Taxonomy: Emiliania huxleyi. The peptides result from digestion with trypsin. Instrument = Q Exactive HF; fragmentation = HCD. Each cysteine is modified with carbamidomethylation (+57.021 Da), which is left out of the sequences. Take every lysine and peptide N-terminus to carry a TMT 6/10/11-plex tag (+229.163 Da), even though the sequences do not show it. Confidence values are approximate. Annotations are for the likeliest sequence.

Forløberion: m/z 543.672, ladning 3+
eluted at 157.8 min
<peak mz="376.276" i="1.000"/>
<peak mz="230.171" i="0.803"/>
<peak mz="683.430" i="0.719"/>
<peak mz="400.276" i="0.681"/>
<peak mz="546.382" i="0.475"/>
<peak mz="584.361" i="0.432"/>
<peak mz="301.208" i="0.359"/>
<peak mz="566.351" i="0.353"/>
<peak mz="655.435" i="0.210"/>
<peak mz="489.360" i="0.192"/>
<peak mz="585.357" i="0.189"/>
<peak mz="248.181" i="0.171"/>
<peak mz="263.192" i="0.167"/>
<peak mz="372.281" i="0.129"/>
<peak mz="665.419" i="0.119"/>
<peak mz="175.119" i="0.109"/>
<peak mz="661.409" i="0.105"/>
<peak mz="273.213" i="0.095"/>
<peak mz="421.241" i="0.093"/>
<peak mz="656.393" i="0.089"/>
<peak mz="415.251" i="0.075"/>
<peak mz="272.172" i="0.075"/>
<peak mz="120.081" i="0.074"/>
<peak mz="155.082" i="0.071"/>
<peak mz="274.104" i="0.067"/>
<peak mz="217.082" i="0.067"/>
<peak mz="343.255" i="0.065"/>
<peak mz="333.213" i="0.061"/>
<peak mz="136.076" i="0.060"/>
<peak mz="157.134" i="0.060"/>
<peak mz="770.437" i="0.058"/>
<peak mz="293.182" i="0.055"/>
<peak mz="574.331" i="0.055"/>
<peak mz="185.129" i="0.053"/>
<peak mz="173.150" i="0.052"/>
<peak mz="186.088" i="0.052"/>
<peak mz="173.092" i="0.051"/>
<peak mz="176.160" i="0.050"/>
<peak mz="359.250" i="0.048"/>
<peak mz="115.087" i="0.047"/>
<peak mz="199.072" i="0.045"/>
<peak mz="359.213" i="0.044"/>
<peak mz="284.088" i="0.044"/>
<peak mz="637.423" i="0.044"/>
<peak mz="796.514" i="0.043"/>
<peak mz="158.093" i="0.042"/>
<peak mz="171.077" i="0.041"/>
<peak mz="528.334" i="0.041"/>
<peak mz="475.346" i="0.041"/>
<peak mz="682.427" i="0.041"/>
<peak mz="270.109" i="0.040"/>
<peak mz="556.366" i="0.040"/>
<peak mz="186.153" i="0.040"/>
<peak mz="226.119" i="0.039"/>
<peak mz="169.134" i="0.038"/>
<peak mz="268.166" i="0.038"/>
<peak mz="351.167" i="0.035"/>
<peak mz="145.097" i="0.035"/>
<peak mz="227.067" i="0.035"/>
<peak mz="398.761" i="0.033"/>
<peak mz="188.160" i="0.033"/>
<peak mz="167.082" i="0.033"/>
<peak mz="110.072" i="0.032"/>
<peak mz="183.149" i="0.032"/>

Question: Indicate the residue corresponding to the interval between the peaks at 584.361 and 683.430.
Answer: Subtraction gives 99.069, which matches the residue mass of valine (V) (99.068).

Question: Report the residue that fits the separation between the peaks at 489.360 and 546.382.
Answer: For a gap of 57.022, the match is glycine (G), with residue mass 57.021.

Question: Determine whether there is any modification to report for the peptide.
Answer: No modification to report.

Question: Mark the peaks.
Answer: 145.10: AT-CO internal, 155.08: AT-H2O internal, 157.13: IA-CO internal, 173.09: AT internal, 185.13: IA internal, 199.07: TD-H2O internal, 217.08: TD internal, 230.17: intact tag, 273.21: a1, 274.10: TDG internal, 301.21: b1, 359.25: y1-NH3, 372.28: a2, 376.28: y1, 400.28: b2, 489.36: y2, 546.38: y3, 556.37: a4, 566.35: b4-H2O, 584.36: b4, 655.44: a5, 656.39: y11-NH3++, 661.41: y4, 665.42: b5-H2O, 683.43: b5, 796.51: b6

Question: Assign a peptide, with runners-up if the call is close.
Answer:
* AVPSVIATDGLK (99%)

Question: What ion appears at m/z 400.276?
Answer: Ion b2 is the peak at m/z 400.276: the first 2 residues (AV), charge 1+.